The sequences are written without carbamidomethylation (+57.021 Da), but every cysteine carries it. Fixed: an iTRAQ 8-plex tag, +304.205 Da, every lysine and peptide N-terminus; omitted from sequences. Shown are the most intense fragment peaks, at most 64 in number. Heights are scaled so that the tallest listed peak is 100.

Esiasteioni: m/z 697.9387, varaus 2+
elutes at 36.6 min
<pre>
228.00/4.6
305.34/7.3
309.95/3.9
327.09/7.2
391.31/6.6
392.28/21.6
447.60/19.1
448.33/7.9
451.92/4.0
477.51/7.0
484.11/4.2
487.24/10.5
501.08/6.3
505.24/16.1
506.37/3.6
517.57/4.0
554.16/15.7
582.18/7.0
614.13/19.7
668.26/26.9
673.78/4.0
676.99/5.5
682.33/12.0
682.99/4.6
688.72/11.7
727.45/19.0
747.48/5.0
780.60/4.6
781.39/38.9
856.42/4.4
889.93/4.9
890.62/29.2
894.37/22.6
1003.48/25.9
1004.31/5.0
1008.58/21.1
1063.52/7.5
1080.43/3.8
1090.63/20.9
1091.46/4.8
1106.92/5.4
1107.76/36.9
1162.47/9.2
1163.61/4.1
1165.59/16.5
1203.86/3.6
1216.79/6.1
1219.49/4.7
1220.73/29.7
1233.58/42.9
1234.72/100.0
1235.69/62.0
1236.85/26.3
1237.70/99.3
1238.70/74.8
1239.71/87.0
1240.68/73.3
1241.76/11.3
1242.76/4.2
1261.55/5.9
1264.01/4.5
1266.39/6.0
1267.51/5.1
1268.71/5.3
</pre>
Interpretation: SIYILNVIR (99%)
Mods: only the fixed ones
Theoretical neutral mass: 1393.8600 Da
Organism: Saccharomyces cerevisiae
Assignments:
mz,ion
392.28,b1
487.24,b2-H2O
505.24,b2
506.37,b2+i
614.13,y5
668.26,b3
688.72,parent-H2O(2+)
727.45,y6
781.39,b4
890.62,y7
894.37,b5
1003.48,y8
1004.31,y8+i
1008.58,b6
1090.63,b7-NH3
1091.46,b7-NH3+i
1107.76,b7
1220.73,b8

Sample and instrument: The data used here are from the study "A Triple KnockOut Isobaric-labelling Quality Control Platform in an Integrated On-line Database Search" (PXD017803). Organism of origin: Saccharomyces cerevisiae. Protease: trypsin. Fragmented by CID. MS2 resolution: low (0.5 m/z tolerance).